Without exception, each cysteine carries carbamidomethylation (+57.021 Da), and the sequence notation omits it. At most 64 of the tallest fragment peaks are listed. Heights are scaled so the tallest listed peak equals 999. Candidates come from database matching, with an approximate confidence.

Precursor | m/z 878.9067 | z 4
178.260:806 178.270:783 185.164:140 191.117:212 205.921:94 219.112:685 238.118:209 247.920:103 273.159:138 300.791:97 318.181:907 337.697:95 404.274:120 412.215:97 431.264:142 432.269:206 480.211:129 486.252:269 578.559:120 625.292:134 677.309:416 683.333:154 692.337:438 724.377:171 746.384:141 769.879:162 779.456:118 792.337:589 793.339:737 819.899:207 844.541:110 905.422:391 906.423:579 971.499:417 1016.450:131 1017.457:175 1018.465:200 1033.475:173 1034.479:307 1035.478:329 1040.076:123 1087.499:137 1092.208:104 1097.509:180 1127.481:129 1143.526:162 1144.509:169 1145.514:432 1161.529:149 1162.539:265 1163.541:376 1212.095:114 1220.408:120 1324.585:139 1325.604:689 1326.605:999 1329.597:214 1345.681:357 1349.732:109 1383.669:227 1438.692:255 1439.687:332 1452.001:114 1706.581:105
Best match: (+42.01)-AEPSAATQSPSISSSSSGAEPSAPGGGGSPGACPALGTK, 60%
Measured neutral mass: 3511.598 Da
Peak identities:
692.337 → y16++
971.499 → y10
1035.478 → y24++
486.252 → y10++
1383.669 → y16
819.899 → y19++
683.333 → y16-H2O++
746.384 → y7
480.211 → b5-H2O

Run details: Sample details: organism: Papio (baboon). Protease for the digest: trypsin. Instrument: Orbitrap Fusion Lumos (fragmentation by HCD).